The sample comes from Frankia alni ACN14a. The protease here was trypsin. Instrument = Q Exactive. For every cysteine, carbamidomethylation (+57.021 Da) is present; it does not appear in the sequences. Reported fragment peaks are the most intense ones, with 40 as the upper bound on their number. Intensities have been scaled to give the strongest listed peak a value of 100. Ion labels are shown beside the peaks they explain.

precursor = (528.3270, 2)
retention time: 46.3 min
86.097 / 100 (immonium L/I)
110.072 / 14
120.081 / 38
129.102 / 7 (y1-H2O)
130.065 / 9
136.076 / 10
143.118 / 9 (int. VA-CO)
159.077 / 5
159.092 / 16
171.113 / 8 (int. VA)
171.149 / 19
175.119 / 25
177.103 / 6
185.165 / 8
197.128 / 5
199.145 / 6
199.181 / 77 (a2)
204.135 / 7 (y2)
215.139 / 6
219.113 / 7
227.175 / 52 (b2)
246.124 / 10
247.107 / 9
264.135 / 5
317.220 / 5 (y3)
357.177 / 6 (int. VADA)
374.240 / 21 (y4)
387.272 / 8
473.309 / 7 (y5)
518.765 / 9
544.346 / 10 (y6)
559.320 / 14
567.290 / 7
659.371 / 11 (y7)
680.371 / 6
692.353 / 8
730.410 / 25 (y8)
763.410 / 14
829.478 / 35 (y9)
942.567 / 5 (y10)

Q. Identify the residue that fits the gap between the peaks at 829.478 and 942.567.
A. Between the peaks lies a gap of 113.089, matching leucine or isoleucine (L/I), for which the residue mass is 113.084.

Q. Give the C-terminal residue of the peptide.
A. K, lysine.

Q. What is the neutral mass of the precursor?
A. A neutral mass of 1054.639 Da follows from (m/z − 1.00728) × 2.

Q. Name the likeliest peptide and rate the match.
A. ILVADAVGLGK
Certainty: 99%

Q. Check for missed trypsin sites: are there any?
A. None present.